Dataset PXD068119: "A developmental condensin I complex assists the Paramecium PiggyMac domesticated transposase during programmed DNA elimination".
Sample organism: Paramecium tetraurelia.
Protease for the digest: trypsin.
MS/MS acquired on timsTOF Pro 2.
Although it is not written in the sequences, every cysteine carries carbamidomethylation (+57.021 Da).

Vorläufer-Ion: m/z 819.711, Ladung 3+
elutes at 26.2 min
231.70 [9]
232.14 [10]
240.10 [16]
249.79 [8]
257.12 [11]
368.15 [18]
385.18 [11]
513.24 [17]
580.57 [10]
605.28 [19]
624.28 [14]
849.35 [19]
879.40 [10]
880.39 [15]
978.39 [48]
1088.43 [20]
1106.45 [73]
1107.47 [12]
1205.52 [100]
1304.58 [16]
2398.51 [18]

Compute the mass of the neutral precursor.
First m/z − 1.00728, then × 3: 2456.111 Da.

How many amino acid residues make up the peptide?
Length: 20 residues.

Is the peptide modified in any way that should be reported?
No.

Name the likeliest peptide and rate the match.
QQQQQQQQQVVQEEDNCVGR
Estimated probability: 99%
Not ruled out: nothing close

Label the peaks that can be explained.
232.14 y2
240.10 b2-NH3
257.12 b2
368.15 b3-NH3
385.18 b3
513.24 b4
605.28 y5
849.35 y7
879.40 b7-H2O
880.39 b7-NH3
978.39 y8
1088.43 y9-H2O
1106.45 y9
1205.52 y10
1304.58 y11

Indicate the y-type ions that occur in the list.
y2, y5, y7, y8, y9, y10 and y11.

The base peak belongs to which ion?
m/z 1205.52 is assigned as y10, that is, the last 10 residues (VQEEDNCVGR), charge 1+.

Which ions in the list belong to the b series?
b2, b3 and b4.